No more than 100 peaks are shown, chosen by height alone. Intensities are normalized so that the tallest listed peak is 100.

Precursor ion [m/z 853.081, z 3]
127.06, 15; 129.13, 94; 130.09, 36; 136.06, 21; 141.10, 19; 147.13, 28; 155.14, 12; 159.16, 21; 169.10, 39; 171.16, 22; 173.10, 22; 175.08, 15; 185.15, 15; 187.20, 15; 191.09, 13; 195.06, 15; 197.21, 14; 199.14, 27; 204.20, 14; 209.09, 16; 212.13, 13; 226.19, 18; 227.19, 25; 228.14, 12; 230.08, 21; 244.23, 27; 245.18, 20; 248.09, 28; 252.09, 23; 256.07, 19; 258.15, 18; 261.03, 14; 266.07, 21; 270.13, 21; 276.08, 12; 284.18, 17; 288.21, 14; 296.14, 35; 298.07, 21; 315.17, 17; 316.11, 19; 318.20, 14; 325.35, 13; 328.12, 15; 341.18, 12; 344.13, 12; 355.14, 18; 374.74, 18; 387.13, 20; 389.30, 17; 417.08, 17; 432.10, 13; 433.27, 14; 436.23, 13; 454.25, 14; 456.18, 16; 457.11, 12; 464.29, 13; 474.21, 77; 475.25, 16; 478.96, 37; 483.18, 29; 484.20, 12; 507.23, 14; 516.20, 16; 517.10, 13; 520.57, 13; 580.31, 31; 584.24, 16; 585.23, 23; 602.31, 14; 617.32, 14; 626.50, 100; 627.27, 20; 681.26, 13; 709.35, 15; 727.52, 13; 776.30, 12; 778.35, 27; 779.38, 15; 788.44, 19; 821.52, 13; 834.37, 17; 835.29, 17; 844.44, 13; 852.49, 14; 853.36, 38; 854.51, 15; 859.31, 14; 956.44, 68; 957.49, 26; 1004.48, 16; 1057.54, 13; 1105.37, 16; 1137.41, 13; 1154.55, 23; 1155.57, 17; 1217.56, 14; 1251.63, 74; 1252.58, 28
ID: unidentified
Neutral mass: 2556.221 Da

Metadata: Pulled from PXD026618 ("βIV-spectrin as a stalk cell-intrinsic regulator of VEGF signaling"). The sample under study is from Mus musculus. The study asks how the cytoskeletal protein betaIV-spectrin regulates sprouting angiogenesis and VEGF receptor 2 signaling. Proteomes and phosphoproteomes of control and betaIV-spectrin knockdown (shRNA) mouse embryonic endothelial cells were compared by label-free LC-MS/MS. Sample conditions: material: endothelial cells. Spectra were acquired on Orbitrap Fusion Lumos. MS2 resolution: low (0.5 m/z tolerance).